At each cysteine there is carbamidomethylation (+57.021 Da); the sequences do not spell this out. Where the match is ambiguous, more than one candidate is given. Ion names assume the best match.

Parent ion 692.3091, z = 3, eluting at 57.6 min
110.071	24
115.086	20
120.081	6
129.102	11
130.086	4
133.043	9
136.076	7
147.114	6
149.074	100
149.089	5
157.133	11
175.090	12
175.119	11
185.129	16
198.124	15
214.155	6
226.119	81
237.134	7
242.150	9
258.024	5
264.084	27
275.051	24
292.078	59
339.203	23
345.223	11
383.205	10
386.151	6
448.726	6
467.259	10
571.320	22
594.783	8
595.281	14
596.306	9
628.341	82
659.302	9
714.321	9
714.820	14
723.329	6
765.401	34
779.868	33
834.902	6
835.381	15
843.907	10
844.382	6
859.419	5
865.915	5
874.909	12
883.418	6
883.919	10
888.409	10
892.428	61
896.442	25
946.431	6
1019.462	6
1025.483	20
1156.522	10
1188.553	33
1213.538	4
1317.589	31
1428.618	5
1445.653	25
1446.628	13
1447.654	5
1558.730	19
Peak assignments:
175.119	y1
345.223	y3
571.320	y5
628.341	y6
765.401	y7
383.205	y7^2+
896.442	y8
448.726	y8^2+
1025.483	y9
1188.553	y10
594.783	y10^2+
1317.589	y11
659.302	y11^2+
1445.653	y12
723.329	y12^2+
1558.730	y13
779.868	y13^2+
843.907	y14^2+
892.428	y15^2+
292.078	b2
1428.618	y12-17
714.321	y12-18^2+
714.820	y12-17^2+
834.902	y14-18^2+
835.381	y14-17^2+
883.418	y15-18^2+
883.919	y15-17^2+
264.084	a2
198.124	internal PQ-28
214.155	internal QL-28
226.119	internal PQ
242.150	internal QL
339.203	internal PQL
386.151	internal CPQ
467.259	internal PQLQ
596.306	internal PQLQQ[Deamidated]
110.071	immonium H
133.043	immonium C(cam)
136.076	immonium Y
Best hit: MCPQLQQ[Deamidated]YEMHGPEGLR (high, 99%)
Mods: deamidation on Q7
Precursor error: -0.8 ppm
Matched intensity: 72%
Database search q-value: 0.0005
Source protein: Alpha-2-macroglobulin (A2M, P01023)
Organism: Homo sapiens
Neutral mass: 2073.905 Da

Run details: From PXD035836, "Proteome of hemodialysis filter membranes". Origin (species): Homo sapiens. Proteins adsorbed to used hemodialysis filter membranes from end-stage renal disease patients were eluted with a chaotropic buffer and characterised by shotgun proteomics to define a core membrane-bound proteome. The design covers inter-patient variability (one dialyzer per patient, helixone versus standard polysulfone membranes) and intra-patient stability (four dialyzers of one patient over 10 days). Experimental condition: material: hemodialysis membrane eluate; clinical group: end stage renal disease; treatment: hemodialysis; extract: chaotropic buffer elution; time: day 5; method: Orbitrap Exploris 480 with FAIMS. Protease: trypsin. Fragmentation mode: HCD.